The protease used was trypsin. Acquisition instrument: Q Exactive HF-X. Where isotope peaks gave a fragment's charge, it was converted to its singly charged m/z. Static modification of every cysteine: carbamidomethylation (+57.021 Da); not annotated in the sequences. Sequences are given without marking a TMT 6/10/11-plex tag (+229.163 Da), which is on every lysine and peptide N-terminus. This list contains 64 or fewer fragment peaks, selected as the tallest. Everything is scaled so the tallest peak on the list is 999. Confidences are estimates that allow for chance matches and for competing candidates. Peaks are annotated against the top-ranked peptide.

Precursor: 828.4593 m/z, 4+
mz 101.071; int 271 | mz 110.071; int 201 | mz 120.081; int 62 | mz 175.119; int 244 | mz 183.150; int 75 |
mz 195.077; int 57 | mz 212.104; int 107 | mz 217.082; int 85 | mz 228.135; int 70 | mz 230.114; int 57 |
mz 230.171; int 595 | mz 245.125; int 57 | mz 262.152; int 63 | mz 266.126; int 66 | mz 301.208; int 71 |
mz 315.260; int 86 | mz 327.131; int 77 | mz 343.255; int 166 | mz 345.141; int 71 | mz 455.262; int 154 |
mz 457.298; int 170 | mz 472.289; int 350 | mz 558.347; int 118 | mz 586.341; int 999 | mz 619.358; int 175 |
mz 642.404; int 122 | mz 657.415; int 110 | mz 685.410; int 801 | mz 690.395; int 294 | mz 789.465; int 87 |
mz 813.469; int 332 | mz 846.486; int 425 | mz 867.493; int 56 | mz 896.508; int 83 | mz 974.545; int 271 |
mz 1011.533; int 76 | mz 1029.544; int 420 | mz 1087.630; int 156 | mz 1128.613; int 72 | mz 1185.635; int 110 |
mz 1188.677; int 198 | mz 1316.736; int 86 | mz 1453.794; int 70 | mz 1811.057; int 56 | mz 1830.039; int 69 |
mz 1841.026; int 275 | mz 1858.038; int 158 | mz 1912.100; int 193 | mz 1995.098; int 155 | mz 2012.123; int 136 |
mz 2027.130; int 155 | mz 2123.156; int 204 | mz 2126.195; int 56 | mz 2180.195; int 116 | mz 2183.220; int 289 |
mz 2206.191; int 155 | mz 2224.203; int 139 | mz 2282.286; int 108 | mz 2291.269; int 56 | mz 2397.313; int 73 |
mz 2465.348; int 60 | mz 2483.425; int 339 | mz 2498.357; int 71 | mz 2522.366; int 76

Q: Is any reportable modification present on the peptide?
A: Modifications to report: none.

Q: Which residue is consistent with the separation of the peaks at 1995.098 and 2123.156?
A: The difference is 128.058, which corresponds to glutamine (Q), residue mass 128.059.

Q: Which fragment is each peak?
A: {"175.12": "y1", "262.15": "y2", "472.29": "y4", "619.36": "y5", "690.40": "y6", "789.47": "y7", "846.49": "y8", "974.55": "y9", "1087.63": "y10", "1188.68": "y11", "1316.74": "y12", "1453.79": "y13", "1811.06": "y14", "1912.10": "y15", "2027.13": "y16", "2126.20": "y17", "2183.22": "y18", "2282.29": "y19", "2397.31": "y20", "2498.36": "y21", "343.26": "b1", "457.30": "b2", "586.34": "b3", "685.41": "b4", "813.47": "b5", "1029.54": "b7", "1128.61": "b8", "1185.64": "b9", "1858.04": "b13", "1995.10": "b14", "2123.16": "b15", "2224.20": "b16", "2465.35": "b18", "2522.37": "b19", "245.13": "y2-NH3", "455.26": "y4-NH3", "228.14": "y4-NH3 2+", "896.51": "b6-H2O", "1011.53": "b7-H2O", "1841.03": "b13-NH3", "2206.19": "b16-H2O", "315.26": "a1", "558.35": "a3", "657.42": "a4", "1830.04": "a13", "212.10": "int. QT-H2O", "217.08": "int. TD", "230.11": "int. QT", "266.13": "int. HQ", "327.13": "int. QTD-H2O", "345.14": "int. QTD", "101.07": "immonium Q", "110.07": "immonium H", "120.08": "immonium F", "230.17": "whole tag"}

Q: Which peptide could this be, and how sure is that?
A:
#1 INEVQTDVGVDTKHQTLQGVAFPISR	firm, 99%

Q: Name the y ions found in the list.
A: y1, y2, y4, y5, y6, y7, y8, y9, y10, y11, y12, y13, y14, y15, y16, y17, y18, y19, y20 and y21.

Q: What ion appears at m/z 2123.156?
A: It is b15 at m/z 2123.156: the first 15 residues (INEVQTDVGVDTKHQ), charge 1+.